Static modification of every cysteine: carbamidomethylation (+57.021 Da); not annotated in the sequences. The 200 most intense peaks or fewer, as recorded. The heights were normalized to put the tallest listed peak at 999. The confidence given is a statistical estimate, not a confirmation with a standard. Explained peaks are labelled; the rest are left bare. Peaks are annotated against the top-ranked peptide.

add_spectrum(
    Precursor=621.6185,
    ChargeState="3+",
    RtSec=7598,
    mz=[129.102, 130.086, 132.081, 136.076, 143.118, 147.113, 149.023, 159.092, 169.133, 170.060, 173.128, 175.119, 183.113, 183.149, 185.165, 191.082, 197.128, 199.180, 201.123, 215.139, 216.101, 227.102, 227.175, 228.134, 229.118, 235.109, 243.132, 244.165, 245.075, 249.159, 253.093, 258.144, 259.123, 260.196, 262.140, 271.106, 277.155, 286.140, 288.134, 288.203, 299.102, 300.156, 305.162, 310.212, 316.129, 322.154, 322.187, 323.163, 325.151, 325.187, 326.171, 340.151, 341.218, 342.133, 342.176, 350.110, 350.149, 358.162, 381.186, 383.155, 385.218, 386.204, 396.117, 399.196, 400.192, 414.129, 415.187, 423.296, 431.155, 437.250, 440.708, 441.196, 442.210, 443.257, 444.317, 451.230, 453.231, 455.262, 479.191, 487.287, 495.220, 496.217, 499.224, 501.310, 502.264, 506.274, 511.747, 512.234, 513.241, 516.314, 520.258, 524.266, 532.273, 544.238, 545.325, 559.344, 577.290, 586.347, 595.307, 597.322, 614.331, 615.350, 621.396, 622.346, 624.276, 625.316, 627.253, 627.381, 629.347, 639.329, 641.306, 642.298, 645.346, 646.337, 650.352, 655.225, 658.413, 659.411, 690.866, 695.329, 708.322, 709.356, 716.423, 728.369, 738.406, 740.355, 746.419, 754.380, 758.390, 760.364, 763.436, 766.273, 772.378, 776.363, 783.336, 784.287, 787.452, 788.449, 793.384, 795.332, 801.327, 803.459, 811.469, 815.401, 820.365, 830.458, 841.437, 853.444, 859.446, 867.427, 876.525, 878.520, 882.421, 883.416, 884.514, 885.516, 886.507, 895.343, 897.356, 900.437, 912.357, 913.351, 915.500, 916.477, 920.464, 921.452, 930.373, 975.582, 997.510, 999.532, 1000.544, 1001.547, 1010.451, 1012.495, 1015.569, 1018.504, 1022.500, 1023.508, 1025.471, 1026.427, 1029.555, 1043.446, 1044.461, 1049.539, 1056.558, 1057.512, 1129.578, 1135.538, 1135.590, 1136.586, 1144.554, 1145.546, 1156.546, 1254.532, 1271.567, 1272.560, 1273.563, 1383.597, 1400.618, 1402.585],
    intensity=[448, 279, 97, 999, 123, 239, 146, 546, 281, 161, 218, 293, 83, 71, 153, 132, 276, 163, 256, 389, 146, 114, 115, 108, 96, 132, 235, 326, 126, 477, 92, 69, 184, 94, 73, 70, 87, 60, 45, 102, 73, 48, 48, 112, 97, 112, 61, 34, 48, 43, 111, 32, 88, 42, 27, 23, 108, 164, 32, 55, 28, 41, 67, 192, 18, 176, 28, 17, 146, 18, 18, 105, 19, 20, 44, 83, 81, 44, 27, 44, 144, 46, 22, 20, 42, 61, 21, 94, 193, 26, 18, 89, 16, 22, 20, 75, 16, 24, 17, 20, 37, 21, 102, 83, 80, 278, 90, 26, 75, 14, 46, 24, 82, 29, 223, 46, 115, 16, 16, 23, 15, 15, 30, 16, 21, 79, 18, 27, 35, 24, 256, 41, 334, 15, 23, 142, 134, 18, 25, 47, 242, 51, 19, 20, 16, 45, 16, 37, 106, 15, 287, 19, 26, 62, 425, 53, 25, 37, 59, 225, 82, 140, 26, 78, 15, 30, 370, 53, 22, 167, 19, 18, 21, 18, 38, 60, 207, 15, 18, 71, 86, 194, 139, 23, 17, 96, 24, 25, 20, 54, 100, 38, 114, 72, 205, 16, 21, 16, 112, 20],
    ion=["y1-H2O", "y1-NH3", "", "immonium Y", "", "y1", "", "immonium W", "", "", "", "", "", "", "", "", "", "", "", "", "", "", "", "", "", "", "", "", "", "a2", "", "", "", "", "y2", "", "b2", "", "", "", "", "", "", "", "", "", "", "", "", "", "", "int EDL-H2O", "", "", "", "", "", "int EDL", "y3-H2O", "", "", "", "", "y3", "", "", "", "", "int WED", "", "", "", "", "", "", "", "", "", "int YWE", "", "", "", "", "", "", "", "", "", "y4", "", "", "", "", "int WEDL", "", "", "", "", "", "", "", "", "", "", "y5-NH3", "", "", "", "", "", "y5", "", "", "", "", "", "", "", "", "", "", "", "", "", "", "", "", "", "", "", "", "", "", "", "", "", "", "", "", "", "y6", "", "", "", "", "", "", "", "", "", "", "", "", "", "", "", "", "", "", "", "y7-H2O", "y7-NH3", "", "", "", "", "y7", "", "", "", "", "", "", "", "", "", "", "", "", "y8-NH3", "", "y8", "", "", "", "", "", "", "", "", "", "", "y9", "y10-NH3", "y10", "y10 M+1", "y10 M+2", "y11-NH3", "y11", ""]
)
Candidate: IYWEDLLECQNHDK (very high, 99%)
Backbone bonds with an ion: 12 of 13
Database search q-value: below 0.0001
Neutral mass: 1861.834 Da

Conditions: Organism(s): Schistosoma mansoni. Sample conditions: material: male head; time: adult, 45 days after mouse infection; sex: male. Enzyme used for proteolysis: trypsin.